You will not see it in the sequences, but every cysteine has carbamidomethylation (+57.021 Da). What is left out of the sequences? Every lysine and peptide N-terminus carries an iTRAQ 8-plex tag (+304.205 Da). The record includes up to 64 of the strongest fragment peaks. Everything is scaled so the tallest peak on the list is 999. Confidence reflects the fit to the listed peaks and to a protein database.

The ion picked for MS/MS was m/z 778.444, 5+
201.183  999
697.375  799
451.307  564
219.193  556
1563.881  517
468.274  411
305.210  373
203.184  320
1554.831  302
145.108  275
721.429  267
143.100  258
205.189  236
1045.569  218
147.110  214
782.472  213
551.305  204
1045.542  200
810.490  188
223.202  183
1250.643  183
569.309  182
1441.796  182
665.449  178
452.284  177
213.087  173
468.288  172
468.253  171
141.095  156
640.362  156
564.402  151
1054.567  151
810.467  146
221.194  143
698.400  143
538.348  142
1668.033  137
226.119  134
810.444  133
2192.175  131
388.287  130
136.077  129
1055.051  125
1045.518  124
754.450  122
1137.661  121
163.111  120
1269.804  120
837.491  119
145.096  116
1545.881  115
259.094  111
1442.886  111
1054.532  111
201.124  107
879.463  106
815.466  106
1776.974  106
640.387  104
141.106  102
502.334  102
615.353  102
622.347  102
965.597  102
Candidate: YTAGISFSKPDSSASIILGDKGDTIK
Match confidence: 0.90
Modified residues: only the fixed ones | Formula: C146[13C]28H287N41[15N]4O53 | Calculated monoisotopic mass: 3887.1967 Da | Share of listed intensity explained: 31%
Peaks accounted for: b4+ at 697.375; b9+ at 1563.881; b1+ at 468.274; y8++ at 721.429; a5+ at 782.472; b2-H2O+ at 551.305; b15-H2O++ at 1045.542; y3+ at 665.449; b3+ at 640.362; y2+ at 564.402; b15++ at 1054.567; b5+ at 810.467; y10+ at 1668.033; imm Y at 136.077; y6+ at 1269.804; y5+ at 837.491; b9-H2O+ at 1545.881; b3-H2O+ at 622.347

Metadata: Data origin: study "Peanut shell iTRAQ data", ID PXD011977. Sample source (organism): Arachis hypogaea. Conditions of this sample: run type: fraction series; material: shell; extract: high-pH reversed-phase peptide fraction; itraq channels: mixed treatment conditions. Peptides were generated by digestion with trypsin. Tandem mass spectra were obtained on TripleTOF 5600.